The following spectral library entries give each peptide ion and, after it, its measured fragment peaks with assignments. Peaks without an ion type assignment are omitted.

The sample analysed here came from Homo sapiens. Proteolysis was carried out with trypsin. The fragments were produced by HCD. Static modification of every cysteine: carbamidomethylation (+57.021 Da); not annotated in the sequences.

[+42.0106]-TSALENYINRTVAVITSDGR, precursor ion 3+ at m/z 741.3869
213.087, 16 b2-H2O
232.140, 41 y2
284.124, 36 b3-H2O
302.135, 60 b3
415.219, 30 b4
434.198, 19 y4
535.247, 48 y5
602.800, 14 b10++
644.320, 13 b11-H2O++
644.848, 14 y12++
648.330, 55 y6
693.858, 15 b12-H2O++
701.391, 15 y13++
701.892, 15 y13++ M+1
747.398, 32 y7
782.926, 15 y14++
818.436, 100 y8
821.358, 15 b7
839.947, 37 y15++
904.468, 64 y16++
917.496, 12 y9
961.005, 32 y17++
1287.640, 14 b11-H2O
1475.737, 12 b13
Estimated confidence: 99%

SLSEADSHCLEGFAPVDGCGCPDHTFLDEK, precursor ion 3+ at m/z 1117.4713
258.144, 28 y2-H2O
276.155, 45 y2
312.154, 12 PVD internal
391.181, 20 y3
504.263, 16 y4
551.260, 14 y9++
643.771, 12 b12++
651.336, 14 y5
752.386, 16 y6
768.313, 45 y13++
825.826, 41 y14++
889.439, 23 y7
914.882, 16 y16-H2O++
923.887, 83 y16++
959.404, 23 y17++
987.375, 18 b9
1100.455, 22 b10
1101.514, 60 y9
1111.804, 14 p-NH3+++
1229.507, 32 b11
1286.526, 36 b12
1318.568, 16 y11
1405.600, 12 a13
1433.595, 53 b13
1504.631, 100 b14
1535.624, 21 y13
1538.119, 11 b28++
1650.646, 39 y14
1700.734, 14 b16
1749.711, 11 y15
1815.782, 16 b17
1846.761, 35 y16
Estimated confidence: 99%